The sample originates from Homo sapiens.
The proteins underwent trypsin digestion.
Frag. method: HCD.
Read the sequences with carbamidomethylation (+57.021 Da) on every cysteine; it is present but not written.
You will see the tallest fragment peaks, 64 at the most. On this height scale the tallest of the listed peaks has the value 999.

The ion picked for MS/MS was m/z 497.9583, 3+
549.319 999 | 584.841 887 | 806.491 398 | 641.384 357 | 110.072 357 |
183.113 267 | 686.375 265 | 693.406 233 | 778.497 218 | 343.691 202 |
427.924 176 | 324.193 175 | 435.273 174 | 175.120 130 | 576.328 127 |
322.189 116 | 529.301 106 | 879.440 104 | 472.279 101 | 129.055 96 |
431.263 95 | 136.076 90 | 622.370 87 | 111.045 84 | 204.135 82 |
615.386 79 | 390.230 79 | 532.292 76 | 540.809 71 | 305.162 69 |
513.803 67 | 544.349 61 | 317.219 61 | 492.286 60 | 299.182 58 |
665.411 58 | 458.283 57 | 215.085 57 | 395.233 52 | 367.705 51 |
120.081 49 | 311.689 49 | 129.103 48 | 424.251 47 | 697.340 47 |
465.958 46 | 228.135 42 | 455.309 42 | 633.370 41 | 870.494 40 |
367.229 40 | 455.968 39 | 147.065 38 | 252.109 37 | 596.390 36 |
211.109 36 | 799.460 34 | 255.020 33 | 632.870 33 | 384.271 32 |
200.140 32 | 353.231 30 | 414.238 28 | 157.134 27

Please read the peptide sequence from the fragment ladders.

The precursor is at m/z 497.9583, its charge is 3+, and its neutral mass is 1490.853 Da.

y series (read from the C-terminus; start 19.018, water plus a proton):
y1 175.120: +156.102 = R
y2 322.189: +147.069 = F
y3 435.273: +113.084 = L/I
y4 549.319: +114.046 = N
y5 686.375: +137.056 = H
y6 799.460: +113.085 = L/I
y7 870.494: +71.034 = A
Intact peptide (MH+) less the final y ion: 621.37 = an unassigned stretch

The b ions, taken from the N-terminus, build up from a proton (1.007):
b? 211.109: +210.102 = an unassigned stretch
b? 324.193: +113.084 = L/I
b? 395.233: +71.040 = A
b? 622.370: +227.137 = a gap consistent with A + R, or L/I + N, or Q + V
b? 693.406: +71.036 = A
b? 806.491: +113.085 = L/I

So far the sequence reads {210.102}LA{227.137}ALHNLFR, with masses in place of the unread parts. Mass does not tell L from I, so L stands for either.

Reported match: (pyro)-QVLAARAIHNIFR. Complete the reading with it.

(pyro)-QV accounts for the 210.102 gap (calc. 210.100).
AR accounts for the 227.137 gap (calc. 227.138).
Whole peptide: calculated 1490.847 Da, measured 1490.853.

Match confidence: 0.99
Matched peaks: 549.319 y4; 584.841 y10²⁺; 806.491 b8; 641.384 y11²⁺; 110.072 imm. H; 183.113 a2; 686.375 y5; 693.406 b7; 778.497 a8; 343.691 y5²⁺; 427.924 y11³⁺; 324.193 b3; 435.273 y3; 175.120 y1; 576.328 y10-NH3²⁺; 322.189 y2; 529.301 b10²⁺; 472.279 b9²⁺; 622.370 b6; 390.230 y10³⁺; 532.292 y4-NH3; 540.809 y9-NH3²⁺; 305.162 y2-NH3; 513.803 y8²⁺; 492.286 p-NH3³⁺; 299.182 int. AAR; 665.411 a7; 395.233 b4; 120.081 imm. F; 311.689 b6²⁺; 228.135 int. NI; 633.370 y11-NH3²⁺ 13C; 870.494 y7; 252.109 int. HN; 211.109 b2; 799.460 y6; 632.870 y11-NH3²⁺; 200.140 int. NI-CO